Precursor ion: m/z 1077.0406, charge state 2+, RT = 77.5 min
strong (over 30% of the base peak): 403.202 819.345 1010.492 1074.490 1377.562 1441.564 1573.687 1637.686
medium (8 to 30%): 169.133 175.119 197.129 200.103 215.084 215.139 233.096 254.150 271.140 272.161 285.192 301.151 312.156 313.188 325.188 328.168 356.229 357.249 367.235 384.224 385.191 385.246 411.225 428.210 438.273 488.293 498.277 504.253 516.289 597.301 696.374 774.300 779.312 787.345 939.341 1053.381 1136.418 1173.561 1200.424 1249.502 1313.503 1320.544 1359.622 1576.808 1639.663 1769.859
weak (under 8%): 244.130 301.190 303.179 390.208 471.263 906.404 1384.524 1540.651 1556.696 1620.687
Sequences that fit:
#1 AGAVAPIDVWVPAGNTGM(ox)EPGK	0.90
Modified residues: oxidation on M18
Molecular formula: C95H149N25O30S
Intensity explained: 15%
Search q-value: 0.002
Precursor neutral mass: 2152.067 Da
Order not shown by the fragments: A1-A3, V4-V9, P12-A13, G14-G17, M18-E19, P20-K22
What each peak is:
301.190,y3
906.404,y9
1074.490,y11
1173.561,y12
1359.622,y13
200.103,b3
1576.808,b17
1010.492,y11-CH4SO
1556.696,y15-NH3

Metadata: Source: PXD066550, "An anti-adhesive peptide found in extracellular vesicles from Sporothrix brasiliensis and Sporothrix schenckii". The origin of the sample is Sporothrix sp. The protease here was trypsin. Instrument used: Orbitrap Exploris 480. Fragmentation used: HCD.